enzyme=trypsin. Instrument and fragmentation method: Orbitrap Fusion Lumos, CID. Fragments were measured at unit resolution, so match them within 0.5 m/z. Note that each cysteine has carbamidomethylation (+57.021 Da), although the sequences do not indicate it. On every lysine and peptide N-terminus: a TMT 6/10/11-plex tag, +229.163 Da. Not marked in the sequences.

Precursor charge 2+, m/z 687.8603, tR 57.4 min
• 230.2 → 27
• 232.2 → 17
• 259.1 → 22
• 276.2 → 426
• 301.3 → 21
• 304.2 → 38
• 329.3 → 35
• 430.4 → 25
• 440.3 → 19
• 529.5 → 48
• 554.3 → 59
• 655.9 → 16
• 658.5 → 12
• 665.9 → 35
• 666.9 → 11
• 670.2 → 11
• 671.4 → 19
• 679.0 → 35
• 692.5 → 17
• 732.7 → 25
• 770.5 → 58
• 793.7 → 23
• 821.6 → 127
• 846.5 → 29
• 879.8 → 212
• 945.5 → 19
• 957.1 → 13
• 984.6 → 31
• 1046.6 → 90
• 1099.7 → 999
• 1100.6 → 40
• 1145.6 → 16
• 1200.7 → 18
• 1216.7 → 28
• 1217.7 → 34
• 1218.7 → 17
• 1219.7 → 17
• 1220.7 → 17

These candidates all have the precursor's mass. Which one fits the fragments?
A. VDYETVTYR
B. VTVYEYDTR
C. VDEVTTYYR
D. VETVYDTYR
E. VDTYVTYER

VTVYEYDTR, option B.

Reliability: confident
Marked peaks:
276.2,y2
554.3,y4
846.5,y6
1046.6,y8
329.3,b1
430.4,b2
529.5,b3
692.5,b4
821.6,b5
984.6,b6
1099.7,b7
1200.7,b8
259.1,y2-NH3
301.3,a1
679.0,parent-H2O²⁺
1100.6,b7 isotope